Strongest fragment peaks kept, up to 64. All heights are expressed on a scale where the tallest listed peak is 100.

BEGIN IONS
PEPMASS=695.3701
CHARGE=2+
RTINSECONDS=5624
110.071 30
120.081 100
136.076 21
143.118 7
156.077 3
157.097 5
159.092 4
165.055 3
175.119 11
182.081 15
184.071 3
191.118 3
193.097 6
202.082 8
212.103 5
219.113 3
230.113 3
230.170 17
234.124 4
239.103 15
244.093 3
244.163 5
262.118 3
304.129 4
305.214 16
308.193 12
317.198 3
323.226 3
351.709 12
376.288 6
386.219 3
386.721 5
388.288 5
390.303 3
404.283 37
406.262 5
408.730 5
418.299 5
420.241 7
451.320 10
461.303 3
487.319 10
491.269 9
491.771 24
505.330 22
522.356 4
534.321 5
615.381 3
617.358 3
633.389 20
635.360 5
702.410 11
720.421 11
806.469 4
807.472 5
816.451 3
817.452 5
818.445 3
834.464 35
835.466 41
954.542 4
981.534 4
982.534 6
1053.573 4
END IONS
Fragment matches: 120.081 -> imm(F); 136.076 -> imm(Y); 157.097 -> VG internal; 182.081 -> y1; 184.071 -> SN-H2O internal; 191.118 -> FA-CO internal; 202.082 -> SN internal; 212.103 -> TQ-H2O internal; 219.113 -> FA internal; 230.113 -> TQ internal; 234.124 -> NF-CO internal; 239.103 -> y2; 262.118 -> NF internal; 305.214 -> cleaved tag; 376.288 -> a1; 404.283 -> b1; 487.319 -> b2-H2O; 505.330 -> b2; 615.381 -> b3-H2O; 633.389 -> b3; 702.410 -> b4-H2O; 720.421 -> b4; 806.469 -> a5; 816.451 -> b5-H2O; 834.464 -> b5; 981.534 -> b6
Call: (tmtpro)-VTQSNFAVGY, confident
Calculated mass: 1388.7261 Da
Precursor mass error: -0.3 ppm
Matched intensity: 56%
Bond coverage: 8 of 9
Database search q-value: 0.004
Organism: Homo sapiens
Cleavage: one end was not made by the enzyme
Residues whose order the peaks leave open: A7-V8

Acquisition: This one is from Homo sapiens. The proteins had been digested by trypsin. Data were collected with HCD fragmentation on Orbitrap Exploris 480.